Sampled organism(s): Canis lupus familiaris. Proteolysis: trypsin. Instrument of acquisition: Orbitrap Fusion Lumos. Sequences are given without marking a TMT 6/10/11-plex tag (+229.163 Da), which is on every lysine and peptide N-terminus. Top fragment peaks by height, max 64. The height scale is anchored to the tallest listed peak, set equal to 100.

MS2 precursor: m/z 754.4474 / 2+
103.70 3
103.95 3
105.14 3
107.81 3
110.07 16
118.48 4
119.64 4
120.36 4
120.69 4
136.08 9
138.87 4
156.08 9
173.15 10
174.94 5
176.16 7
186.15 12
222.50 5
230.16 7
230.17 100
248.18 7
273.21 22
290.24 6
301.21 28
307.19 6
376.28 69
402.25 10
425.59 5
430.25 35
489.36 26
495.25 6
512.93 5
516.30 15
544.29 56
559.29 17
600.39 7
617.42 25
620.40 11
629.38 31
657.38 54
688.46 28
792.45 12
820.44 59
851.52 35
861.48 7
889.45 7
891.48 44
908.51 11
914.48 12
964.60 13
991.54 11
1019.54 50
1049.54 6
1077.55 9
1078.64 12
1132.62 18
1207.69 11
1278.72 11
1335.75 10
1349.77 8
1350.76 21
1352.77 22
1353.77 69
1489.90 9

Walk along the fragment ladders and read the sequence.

A precursor at m/z 754.4474 with charge 2+ means a neutral mass of 1506.880 Da.

For the y series, read from the C-terminus and start from water plus a proton (19.018):
y1 376.28: +357.26 = K(+229.16)
y2 489.36: +113.08 = L/I
y3 617.42: +128.06 = Q
y4 688.46: +71.04 = A
y5 851.52: +163.06 = Y
y6 964.60: +113.08 = L/I
y7 1078.64: +114.04 = N
y8 1207.69: +129.05 = E
Beyond the last y ion, up to the whole peptide (MH+): 300.20 = A with the terminal +229.16

b series, read from the N-terminus, beginning at a proton (1.007):
b1 301.21: +300.20 = A with the terminal +229.16
b2 430.25: +129.04 = E
b3 544.29: +114.04 = N
b4 657.38: +113.09 = L/I
b5 820.44: +163.06 = Y
b6 891.48: +71.04 = A
b7 1019.54: +128.06 = Q
b8 1132.62: +113.08 = L/I
Subtracting water and the last b ion from MH+: 357.26 = K(+229.16)

matched_peptide = AENLYAQIK; calculated_mass = 1506.881 Da. The ladders do not distinguish L from I.

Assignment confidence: high
Fragment annotation: 136.08 -> immonium Y | 230.17 -> intact tag | 273.21 -> a1 | 301.21 -> b1 | 376.28 -> y1 | 402.25 -> a2 | 430.25 -> b2 | 489.36 -> y2 | 516.30 -> a3 | 544.29 -> b3 | 600.39 -> y3-17 | 617.42 -> y3 | 629.38 -> a4 | 657.38 -> b4 | 688.46 -> y4 | 792.45 -> a5 | 820.44 -> b5 | 851.52 -> y5 | 891.48 -> b6 | 964.60 -> y6 | 991.54 -> a7 | 1019.54 -> b7 | 1078.64 -> y7 | 1132.62 -> b8 | 1207.69 -> y8